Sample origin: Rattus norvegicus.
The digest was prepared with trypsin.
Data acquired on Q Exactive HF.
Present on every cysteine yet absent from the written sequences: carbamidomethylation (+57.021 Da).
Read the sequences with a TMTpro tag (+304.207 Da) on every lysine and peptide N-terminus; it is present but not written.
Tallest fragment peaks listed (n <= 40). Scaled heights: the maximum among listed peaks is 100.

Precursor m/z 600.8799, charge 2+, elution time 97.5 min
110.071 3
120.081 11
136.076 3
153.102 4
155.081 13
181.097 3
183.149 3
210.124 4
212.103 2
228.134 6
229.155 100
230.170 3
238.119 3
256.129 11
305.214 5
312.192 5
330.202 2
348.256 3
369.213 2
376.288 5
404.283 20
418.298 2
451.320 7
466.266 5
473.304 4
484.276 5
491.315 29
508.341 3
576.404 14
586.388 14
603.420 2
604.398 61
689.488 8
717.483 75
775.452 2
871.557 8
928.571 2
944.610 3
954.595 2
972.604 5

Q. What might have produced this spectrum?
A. VSILPGTPL
P(correct): 0.99

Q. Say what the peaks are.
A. y2 = 229.155; y3 = 330.202; y5 = 484.276; b1 = 404.283; b2 = 491.315; b3 = 604.398; b4 = 717.483; b6 = 871.557; b7 = 972.604; y3-H2O = 312.192; y4-H2O = 369.213; y5-H2O = 466.266; b2-H2O = 473.304; b3-H2O = 586.388; b7-H2O = 954.595; a1 = 376.288; a3 = 576.404; a4 = 689.488; a7 = 944.610; int. PG = 155.081; int. PGT-H2O = 238.119; int. PGT = 256.129; tag ion = 305.214

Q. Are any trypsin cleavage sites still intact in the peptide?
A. Count: 0.

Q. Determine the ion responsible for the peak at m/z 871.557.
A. m/z 871.557 = b6; the first 6 residues (VSILPG), charge 1+.